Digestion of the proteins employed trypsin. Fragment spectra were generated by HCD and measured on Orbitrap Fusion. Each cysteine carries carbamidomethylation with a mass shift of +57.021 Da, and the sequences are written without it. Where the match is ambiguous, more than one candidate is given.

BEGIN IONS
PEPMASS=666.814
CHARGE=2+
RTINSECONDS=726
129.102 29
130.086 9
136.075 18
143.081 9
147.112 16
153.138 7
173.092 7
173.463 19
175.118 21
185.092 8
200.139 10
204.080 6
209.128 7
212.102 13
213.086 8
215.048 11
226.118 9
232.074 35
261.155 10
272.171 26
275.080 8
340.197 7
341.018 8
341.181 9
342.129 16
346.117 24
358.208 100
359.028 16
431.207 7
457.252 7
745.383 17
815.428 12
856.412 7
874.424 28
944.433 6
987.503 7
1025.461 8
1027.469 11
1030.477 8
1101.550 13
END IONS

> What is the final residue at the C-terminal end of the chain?
K = lysine.

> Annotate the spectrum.
m/z 147.11: y1
m/z 261.16: y2
m/z 358.21: y3
m/z 745.38: y8
m/z 874.42: y9
m/z 987.50: y10
m/z 1101.55: y11
m/z 232.07: b2
m/z 346.12: b3
m/z 129.10: y1-H2O
m/z 130.09: y1-NH3
m/z 340.20: y3-H2O
m/z 341.18: y3-NH3
m/z 856.41: y9-H2O
m/z 204.08: a2
m/z 212.10: internal PN
m/z 275.08: internal CN

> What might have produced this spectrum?
ACNIESGSGVPNK - 0.99